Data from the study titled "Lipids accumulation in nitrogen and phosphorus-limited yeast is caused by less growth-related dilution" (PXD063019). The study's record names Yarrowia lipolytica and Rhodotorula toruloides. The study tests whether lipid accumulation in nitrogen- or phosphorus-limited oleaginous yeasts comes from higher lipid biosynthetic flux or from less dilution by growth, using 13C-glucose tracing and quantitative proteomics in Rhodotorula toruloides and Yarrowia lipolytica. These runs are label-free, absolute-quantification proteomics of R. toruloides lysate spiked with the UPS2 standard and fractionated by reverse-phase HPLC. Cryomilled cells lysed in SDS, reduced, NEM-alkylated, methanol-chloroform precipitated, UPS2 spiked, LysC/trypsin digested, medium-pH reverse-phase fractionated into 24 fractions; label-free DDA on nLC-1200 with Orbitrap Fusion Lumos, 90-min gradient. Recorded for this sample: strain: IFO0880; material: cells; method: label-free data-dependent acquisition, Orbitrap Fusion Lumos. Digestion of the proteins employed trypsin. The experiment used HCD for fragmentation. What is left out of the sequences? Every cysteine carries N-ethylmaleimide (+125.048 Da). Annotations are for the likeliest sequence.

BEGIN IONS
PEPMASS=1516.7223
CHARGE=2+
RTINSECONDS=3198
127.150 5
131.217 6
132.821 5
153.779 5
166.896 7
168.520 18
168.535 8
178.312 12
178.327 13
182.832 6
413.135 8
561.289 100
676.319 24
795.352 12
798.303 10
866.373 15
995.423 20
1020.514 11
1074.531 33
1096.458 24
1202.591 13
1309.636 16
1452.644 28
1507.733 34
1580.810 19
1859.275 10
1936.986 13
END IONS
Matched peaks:
ion	m/z
y5	561.289
y6 +D	676.319
y10	1074.531
y12 +GA	1202.591
y16	1580.810
y20	1936.986
y27++	1309.636
b8	795.352
b9 +A	866.373
b10 +E	995.423
b11 +T	1096.458
b15	1452.644
precursor-H2O++	1507.733
Top hit: GNQDATAHAETPATSPPLAGAPTSIDPETSK 90%
Formula: C127H202N36O50 | Calculated monoisotopic mass: 3031.4371 Da | Precursor mass error: -2.3 ppm | Intensity explained: 74% | Cleavages seen: 10 of 30 | Order not fixed by the main ion series: G1-D4, A5-H8, P12-S15, P16-A19, G20-A21, P22-I25, P27-K31